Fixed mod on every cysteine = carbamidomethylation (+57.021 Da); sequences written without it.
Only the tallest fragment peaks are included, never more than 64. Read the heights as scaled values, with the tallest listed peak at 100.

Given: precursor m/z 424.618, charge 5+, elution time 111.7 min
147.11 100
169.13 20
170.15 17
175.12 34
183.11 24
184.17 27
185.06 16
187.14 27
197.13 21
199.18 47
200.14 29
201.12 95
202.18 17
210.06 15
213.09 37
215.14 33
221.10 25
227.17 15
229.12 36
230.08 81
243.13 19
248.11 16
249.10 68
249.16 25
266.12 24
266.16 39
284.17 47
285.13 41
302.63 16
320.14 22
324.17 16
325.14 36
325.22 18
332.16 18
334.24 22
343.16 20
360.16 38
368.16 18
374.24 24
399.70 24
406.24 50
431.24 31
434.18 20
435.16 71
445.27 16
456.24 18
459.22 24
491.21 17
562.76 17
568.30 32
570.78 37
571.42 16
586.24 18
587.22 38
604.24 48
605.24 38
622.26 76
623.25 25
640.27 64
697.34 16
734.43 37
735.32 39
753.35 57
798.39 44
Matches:
1. QHADSTIIIDNLTEHFHK: 0.99
Molecular formula: C93H143N27O30
Calculated mass: 2118.0494 Da
Share of listed intensity explained: 40%
Protein's organism: Caenorhabditis elegans
Residues whose order the peaks leave open: Q1-H2, A3-T6, D10-N11
Annotated peaks: 147.11 (y1) | 248.11 (b2-H2O) | 249.10 (b2-NH3) | 266.12 (b2) | 266.16 (y2-H2O) | 284.17 (y2) | 320.14 (b3-NH3) | 343.16 (internal IDN) | 368.16 (internal TEH) | 399.70 (y6++) | 431.24 (y3) | 434.18 (b4-H2O) | 435.16 (b4-NH3) | 456.24 (y7++) | 568.30 (y4) | 570.78 (y9++) | 622.26 (b6-H2O) | 640.27 (b6) | 697.34 (y5) | 753.35 (b7) | 798.39 (y6)

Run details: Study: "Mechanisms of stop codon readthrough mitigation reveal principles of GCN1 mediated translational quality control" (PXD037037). Organisms in this study: Caenorhabditis elegans and Homo sapiens. Proteolysis: trypsin. For these measurements the instrument was Q Exactive HF and fragmentation was done by HCD.